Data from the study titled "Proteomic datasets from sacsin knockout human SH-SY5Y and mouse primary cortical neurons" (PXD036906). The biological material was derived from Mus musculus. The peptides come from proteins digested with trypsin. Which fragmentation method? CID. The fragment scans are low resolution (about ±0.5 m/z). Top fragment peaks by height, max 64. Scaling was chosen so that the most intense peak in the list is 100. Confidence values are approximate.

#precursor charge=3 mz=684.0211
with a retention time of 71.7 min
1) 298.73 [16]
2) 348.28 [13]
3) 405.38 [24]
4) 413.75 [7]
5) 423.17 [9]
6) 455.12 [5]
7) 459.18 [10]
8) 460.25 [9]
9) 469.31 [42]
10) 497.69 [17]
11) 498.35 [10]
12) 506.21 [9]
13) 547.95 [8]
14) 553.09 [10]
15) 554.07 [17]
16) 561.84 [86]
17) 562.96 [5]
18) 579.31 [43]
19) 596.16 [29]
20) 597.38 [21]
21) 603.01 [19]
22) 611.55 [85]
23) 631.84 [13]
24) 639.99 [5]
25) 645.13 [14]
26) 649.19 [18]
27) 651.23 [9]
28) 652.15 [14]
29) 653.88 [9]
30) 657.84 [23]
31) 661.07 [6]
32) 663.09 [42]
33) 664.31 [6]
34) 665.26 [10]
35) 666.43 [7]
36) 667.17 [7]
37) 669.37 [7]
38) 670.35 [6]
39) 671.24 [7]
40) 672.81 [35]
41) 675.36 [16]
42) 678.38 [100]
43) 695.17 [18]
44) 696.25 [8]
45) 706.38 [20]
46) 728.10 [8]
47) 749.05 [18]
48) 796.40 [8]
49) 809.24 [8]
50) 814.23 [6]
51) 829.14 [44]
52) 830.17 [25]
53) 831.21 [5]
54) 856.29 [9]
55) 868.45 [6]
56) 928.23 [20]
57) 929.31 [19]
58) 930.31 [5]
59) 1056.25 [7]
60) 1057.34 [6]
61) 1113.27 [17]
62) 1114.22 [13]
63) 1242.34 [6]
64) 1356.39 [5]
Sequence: [TMT6plex]-TQHVNQGQVFQMTFR (very strong, 99%)
PTMs: a TMT 6/10/11-plex tag on the N-terminus; Formula: C87[13C]4H141N26[15N]O25S; Calculated monoisotopic mass: 2049.0417 Da; Precursor mass error: -0.1 ppm; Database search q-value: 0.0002; Stretches of unproven order: T1-Q2, F10-Q11, T13-R15
Peak identities: {"423.17": "y3", "554.07": "y4", "829.14": "y6", "928.23": "y7", "1056.25": "y8", "1113.27": "y9", "678.38": "y11^2", "728.10": "y12^2", "796.40": "y13^2", "459.18": "b2", "596.16": "b3", "298.73": "b3^2", "695.17": "b4", "348.28": "b4^2", "809.24": "b5", "469.31": "b6^2", "497.69": "b7^2", "561.84": "b8^2", "611.55": "b9^2", "749.05": "b11^2", "814.23": "b12^2", "667.17": "a4", "553.09": "b8-NH3^2 or b8-H2O^2", "696.25": "b4+i", "830.17": "y6+i", "1114.22": "y9+i"}